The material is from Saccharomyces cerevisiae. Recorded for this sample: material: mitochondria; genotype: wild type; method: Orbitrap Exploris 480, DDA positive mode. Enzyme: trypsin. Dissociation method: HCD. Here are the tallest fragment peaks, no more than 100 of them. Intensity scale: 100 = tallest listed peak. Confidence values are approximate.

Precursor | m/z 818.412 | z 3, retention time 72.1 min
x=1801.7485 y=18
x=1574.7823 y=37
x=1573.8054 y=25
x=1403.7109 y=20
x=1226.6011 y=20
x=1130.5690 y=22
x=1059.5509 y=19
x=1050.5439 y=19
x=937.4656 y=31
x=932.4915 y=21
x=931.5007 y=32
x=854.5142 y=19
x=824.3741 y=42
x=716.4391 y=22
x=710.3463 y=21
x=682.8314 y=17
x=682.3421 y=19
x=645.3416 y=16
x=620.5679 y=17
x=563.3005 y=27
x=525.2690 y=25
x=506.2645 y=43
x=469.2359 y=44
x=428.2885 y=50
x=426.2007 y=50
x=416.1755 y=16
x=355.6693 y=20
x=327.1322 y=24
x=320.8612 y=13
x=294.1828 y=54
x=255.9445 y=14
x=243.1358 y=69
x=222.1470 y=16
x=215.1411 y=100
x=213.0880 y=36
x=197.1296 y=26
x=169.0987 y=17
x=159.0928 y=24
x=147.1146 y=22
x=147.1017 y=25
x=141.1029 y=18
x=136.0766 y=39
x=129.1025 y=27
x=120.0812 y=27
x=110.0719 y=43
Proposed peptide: RGSYVM(ox)NLLSDAAQSETWPAIK - strong
Mods: oxidation on M6
Cleavages seen: 10 of 21
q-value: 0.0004
Protein: Ketol-acid reductoisomerase, mitochondrial (ILV5, P06168)
Explained peaks: 129.1025 y1-18; 136.0766 imm. Y; 147.1146 y1; 159.0928 imm. W; 355.6693 b6^2; 428.2885 y4; 469.2359 b8^2; 563.3005 b5; 824.3741 b7; 931.5007 y8; 937.4656 b8; 1050.5439 b9; 1059.5509 y9; 1130.5690 y10